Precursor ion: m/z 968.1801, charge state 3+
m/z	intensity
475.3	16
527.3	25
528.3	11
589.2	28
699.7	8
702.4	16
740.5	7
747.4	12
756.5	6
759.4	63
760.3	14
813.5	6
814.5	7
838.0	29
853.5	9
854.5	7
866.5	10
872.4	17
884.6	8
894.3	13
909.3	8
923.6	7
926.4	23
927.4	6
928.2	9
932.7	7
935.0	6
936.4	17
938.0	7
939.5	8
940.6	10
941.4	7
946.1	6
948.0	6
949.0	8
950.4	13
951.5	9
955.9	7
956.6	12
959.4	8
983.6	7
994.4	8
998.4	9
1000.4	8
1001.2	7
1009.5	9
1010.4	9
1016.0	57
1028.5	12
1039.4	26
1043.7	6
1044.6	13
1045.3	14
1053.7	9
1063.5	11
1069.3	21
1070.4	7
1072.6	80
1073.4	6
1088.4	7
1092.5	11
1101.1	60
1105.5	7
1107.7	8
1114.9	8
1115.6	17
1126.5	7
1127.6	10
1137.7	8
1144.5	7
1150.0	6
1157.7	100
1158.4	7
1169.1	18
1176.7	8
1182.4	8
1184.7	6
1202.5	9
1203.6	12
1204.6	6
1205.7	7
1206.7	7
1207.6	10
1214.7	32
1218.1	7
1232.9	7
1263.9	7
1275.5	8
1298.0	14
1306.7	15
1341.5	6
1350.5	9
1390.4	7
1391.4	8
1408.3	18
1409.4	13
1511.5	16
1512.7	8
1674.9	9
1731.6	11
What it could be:
1) PVGPYNQAVLSGNTLYISGVLGLNPSSGK	0.99
Modifications: none
Precursor mass error: -1.8 ppm
Matched intensity: 51%
Backbone bonds with an ion: 13 of 28
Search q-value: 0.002
Protein match: Uncharacterized protein (BEMITA_LOCUS1153, A0A9P0EWB0)
Species: Bemisia tabaci
Order not fixed by the main ion series: P1-V9, G12-Y16, G19-V20, P25-S26, G28-K29
Assignments:
1157.7: b23²⁺
1072.6: b21²⁺
759.4: y8
1101.1: b22²⁺
1016.0: b20²⁺
1214.7: b24²⁺
838.0: b16²⁺
589.2: y6
1039.4: b10
926.4: b9
872.4: y9
1115.6: y12
702.4: y7
475.3: y5
1306.7: b26²⁺
760.3: y8+i
894.3: b17²⁺
747.4: b15-H2O²⁺
1028.5: y11
1063.5: b21-H2O²⁺
1350.5: b27²⁺
1674.9: b16
1205.7: b24-H2O²⁺
938.0: b18²⁺
932.7: y19²⁺
1126.5: b11
927.4: b9+i

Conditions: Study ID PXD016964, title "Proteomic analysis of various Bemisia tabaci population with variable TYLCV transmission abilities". Source species: Bemisia tabaci. Experimental condition: material: whole adult insects; medium: cotton seedlings. Digested with trypsin. Which instrument? LTQ Orbitrap Velos. Expect fragment mass errors of up to 0.5 m/z.